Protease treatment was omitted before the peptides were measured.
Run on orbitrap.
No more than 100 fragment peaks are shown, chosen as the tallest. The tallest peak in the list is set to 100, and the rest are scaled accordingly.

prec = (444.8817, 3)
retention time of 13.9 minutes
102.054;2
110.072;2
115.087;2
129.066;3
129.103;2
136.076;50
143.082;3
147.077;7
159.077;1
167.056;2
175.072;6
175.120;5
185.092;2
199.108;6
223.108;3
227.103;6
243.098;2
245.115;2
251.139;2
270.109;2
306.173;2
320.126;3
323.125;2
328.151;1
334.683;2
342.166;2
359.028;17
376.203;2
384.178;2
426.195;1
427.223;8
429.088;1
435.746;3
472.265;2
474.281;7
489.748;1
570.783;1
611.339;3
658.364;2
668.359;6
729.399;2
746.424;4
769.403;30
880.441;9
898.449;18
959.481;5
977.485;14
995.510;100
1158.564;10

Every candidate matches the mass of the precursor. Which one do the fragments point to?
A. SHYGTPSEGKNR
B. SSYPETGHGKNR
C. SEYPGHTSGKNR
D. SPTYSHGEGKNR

B, namely SSYPETGHGKNR.

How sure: firm, 99%
Ions assigned: y1 (175.120), y4 (474.281), y5 (611.339), y5 2+ (306.173), y6 (668.359), y6 2+ (334.683), y7 (769.403), y8 (898.449), y9 (995.510), y10 (1158.564), b2 (175.072), y7-H2O 2+ (376.203), y8-H2O (880.441), y9-H2O (977.485), y9-NH3 2+ (489.748), y10-H2O 2+ (570.783), b3-H2O (320.126), a2 (147.077), int TG (159.077), int PE-CO (199.108), int PE (227.103), int PET (328.151), imm(E) (102.054), imm(H) (110.072), imm(Y) (136.076)